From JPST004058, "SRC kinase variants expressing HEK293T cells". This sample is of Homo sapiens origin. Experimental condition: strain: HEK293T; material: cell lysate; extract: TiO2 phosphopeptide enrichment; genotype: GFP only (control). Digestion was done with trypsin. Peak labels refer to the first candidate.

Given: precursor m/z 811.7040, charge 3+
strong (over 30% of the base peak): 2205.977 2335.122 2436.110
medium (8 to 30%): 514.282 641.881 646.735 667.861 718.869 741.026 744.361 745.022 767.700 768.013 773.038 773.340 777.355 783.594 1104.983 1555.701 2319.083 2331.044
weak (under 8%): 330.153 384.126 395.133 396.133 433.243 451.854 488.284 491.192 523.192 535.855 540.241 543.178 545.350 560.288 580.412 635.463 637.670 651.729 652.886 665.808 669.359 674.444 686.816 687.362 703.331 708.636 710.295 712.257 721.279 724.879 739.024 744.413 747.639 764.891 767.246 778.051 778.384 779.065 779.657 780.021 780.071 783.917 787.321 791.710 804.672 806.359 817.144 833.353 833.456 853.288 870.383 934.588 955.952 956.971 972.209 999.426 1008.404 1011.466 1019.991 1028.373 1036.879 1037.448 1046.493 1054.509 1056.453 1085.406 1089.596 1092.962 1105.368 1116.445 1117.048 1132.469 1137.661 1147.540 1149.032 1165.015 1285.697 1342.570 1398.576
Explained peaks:
| m/z | ion |
|---|---|
| 545.350 | y4 |
| 488.284 | y8^2 |
| 1089.596 | y9 |
| 667.861 | y12^2 |
| 955.952 | y17^2 |
| 1019.991 | y18^2 |
| 2205.977 | y19 |
| 2319.083 | y20 |
| 395.133 | b3 |
| 523.192 | b4 |
| 1011.466 | y18-NH3^2 |
| 1054.509 | y19-H3PO4^2 |
| 540.241 | b5-H3PO4 |
| 853.288 | b7-NH3 |
Putative peptide: NIS(ph)QDMTQTSGTNLTSEELRK (90%)
Matched intensity: 19%
Backbone bonds with an ion: 8 of 20
Source protein: Ataxin-3 (ATXN3, P54252)
Protein positions: 263-283
Neutral mass: 2432.090 Da